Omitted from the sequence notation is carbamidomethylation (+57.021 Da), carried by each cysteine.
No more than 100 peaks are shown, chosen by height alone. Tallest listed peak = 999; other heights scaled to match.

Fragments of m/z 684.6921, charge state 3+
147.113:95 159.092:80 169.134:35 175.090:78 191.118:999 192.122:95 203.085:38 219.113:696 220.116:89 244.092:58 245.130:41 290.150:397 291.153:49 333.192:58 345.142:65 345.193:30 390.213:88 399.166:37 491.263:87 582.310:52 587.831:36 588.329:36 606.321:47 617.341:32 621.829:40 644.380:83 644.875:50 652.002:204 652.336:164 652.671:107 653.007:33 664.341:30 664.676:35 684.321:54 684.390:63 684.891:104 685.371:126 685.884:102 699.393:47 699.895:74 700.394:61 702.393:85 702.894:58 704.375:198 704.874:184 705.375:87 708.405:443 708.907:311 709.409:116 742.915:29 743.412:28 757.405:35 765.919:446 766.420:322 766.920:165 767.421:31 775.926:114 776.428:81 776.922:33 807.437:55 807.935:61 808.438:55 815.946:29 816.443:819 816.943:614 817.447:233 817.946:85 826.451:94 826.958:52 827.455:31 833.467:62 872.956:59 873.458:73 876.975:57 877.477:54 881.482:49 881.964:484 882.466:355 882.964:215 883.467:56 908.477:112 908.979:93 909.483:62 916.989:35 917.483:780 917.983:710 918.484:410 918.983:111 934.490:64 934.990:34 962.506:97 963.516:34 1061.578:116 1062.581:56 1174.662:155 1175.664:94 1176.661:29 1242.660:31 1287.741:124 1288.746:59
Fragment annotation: y1 = 147.113, imm W = 159.092, internal AM-CO = 175.090, a2 = 191.118, a2 13C = 192.122, internal AM = 203.085, b2 = 219.113, b2 13C = 220.116, internal N[+0.9840]Q = 244.092, b3 = 290.150, b3 13C = 291.153, y2 = 333.192, internal TN[+0.9840]Q = 345.142, y3 = 390.213, y4 = 491.263, y10 2+ = 587.831, y10 2+ 13C = 588.329, y11 2+ = 644.380, y12-H2O 2+ = 699.393, y12-NH3 2+ = 699.895, y12-NH3 2+ 13C = 700.394, y12 2+ = 708.405, y12 2+ 13C = 708.907, y12 2+ 13C2 = 709.409, y13-NH3 2+ = 757.405, y13 2+ = 765.919, y13 2+ 13C = 766.420, y13 2+ 13C2 = 766.920, y13 2+ 13C3 = 767.421, y14-H2O 2+ = 807.437, y14-NH3 2+ = 807.935, y14-NH3 2+ 13C = 808.438, y14 2+ = 816.443, y14 2+ 13C = 816.943, y14 2+ 13C2 = 817.447, y14 2+ 13C3 = 817.946, y7 = 833.467, y15-H2O 2+ = 872.956, y15-NH3 2+ = 873.458, y15 2+ = 881.964, y15 2+ 13C = 882.466, y15 2+ 13C2 = 882.964, y15 2+ 13C3 = 883.467, y16-H2O 2+ = 908.477, y16-H2O 2+ 13C = 908.979, y16-H2O 2+ 13C2 = 909.483, y16 2+ = 917.483, y16 2+ 13C = 917.983, y16 2+ 13C2 = 918.484, y16 2+ 13C3 = 918.983, y8 = 962.506, y8 13C = 963.516, y9 = 1061.578, y9 13C = 1062.581, y10 = 1174.662, y10 13C = 1175.664, y10 13C2 = 1176.661, y11 = 1287.741, y11 13C = 1288.746
Possible sequences:
* AFAMTN[+0.9840]QILVERSVTGWK	high, 95%
* AFAMTNQ[+0.9840]ILVERSVTGWK	very low, 5%
Mass error: +1.7 ppm
Explained intensity: 80%
Bond coverage: 14 of 17
Observed mass: 2051.054 Da
Order taken from the database: A1-F2, R12-V14

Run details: The analysed material came from Mus musculus. Recorded for this sample: material: primary hepatocytes; genotype: liver-specific Cluh knockout. Proteins were digested with trypsin. Mass spectrometer: Q Exactive. Fragmentation method: HCD.